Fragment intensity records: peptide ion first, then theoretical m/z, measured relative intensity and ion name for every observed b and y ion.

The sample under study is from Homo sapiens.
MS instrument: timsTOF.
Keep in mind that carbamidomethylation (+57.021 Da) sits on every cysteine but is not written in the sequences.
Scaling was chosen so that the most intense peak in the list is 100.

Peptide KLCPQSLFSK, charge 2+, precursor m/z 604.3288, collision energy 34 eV
234.145: 67 <y2>
381.213: 61 <y3>
402.217: 77 <b3>
581.329: 60 <y5>
714.360: 65 <b6>
806.441: 97 <y7>
827.444: 73 <b7>
966.471: 64 <y8>
974.513: 100 <b8>
1061.545: 93 <b9>
1079.555: 33 <y9>

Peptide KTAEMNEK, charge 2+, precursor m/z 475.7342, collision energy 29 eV
390.198: 12 <y3>
430.230: 84 <b4>
521.239: 86 <y4>
650.281: 97 <y5>
675.313: 100 <b6>
721.319: 61 <y6>
804.356: 55 <b7>
822.366: 95 <y7>

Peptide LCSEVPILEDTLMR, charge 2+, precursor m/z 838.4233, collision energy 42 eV
274.122: 71 <b2>
361.154: 96 <b3>
490.197: 52 <b4>
520.291: 58 <y4>
589.265: 33 <b5>
635.318: 93 <y5>
764.361: 40 <y6>
877.445: 45 <y7>
990.529: 6 <y8>
1087.582: 100 <y9>
1186.650: 27 <y10>
1315.693: 22 <y11>
1402.725: 9 <y12>

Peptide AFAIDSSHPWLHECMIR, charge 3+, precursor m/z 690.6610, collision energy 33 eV
219.113: 17 <b2>
290.141: 35 <y4^2+>
290.150: 54 <b3>
403.234: 32 <b4>
423.191: 37 <y6^2+>
479.733: 4 <y7^2+>
518.261: 23 <b5>
579.274: 24 <y4>
605.293: 24 <b6>
621.300: 64 <y9^2+>
681.833: 18 <b12^2+>
689.829: 20 <y10^2+>
708.317: 31 <y5>
776.861: 39 <y12^2+>
826.370: 17 <b14^2+>
829.384: 15 <b8>
834.375: 91 <y13^2+>
845.376: 15 <y6>
890.917: 78 <y14^2+>
891.890: 27 <b15^2+>
926.435: 78 <y15^2+>
926.437: 100 <b9>
958.460: 8 <y7>
999.969: 22 <y16^2+>
1112.516: 9 <b10>
1144.539: 11 <y8>
1225.600: 22 <b11>
1241.592: 59 <y9>

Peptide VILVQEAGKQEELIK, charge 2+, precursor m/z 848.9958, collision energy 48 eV
213.160: 100 <b2>
326.244: 83 <b3>
502.324: 56 <y4>
631.366: 82 <y5>
682.413: 42 <b6>
759.425: 86 <y6>
887.520: 40 <y7>
938.567: 49 <b9>
944.541: 63 <y8>
1015.578: 42 <y9>
1144.621: 86 <y10>
1272.679: 44 <y11>
1324.711: 13 <b12>
1371.748: 73 <y12>

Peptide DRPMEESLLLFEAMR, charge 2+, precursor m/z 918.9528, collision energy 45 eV
272.135: 80 <b2>
306.159: 56 <y2>
377.197: 33 <y3>
629.271: 100 <b5>
653.308: 53 <y5>
758.314: 53 <b6>
766.392: 67 <y6>
879.476: 50 <y7>
958.430: 73 <b8>
992.560: 50 <y8>
1071.514: 64 <b9>
1079.592: 17 <y9>
1208.634: 8 <y10>
1337.677: 52 <y11>
1565.770: 43 <y13>

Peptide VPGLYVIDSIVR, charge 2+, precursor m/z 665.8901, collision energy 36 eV
254.150: 18 <b3>
367.234: 33 <b4>
387.271: 35 <y3>
474.303: 51 <y4>
530.297: 34 <b5>
589.330: 73 <y5>
629.366: 18 <b6>
702.414: 100 <y6>
742.450: 31 <b7>
801.483: 89 <y7>
944.509: 19 <b9>
964.546: 81 <y8>
1077.630: 17 <y9>
1134.652: 46 <y10>
1231.704: 12 <y11>

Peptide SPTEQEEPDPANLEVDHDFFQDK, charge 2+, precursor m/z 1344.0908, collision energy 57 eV
415.182: 100 <b4>
684.335: 12 <y5>
801.326: 11 <b7>
1013.406: 18 <b9>
1181.496: 66 <b11>
1295.539: 14 <b12>

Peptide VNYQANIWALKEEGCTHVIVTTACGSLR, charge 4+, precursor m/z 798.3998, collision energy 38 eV
375.235: 53 <y3>
377.182: 100 <b3>
433.213: 48 <y8^2+>
663.324: 79 <y6>
780.396: 29 <b13^2+>
865.420: 48 <y8>
964.488: 33 <y9>
1077.572: 37 <y10>
1176.641: 54 <y11>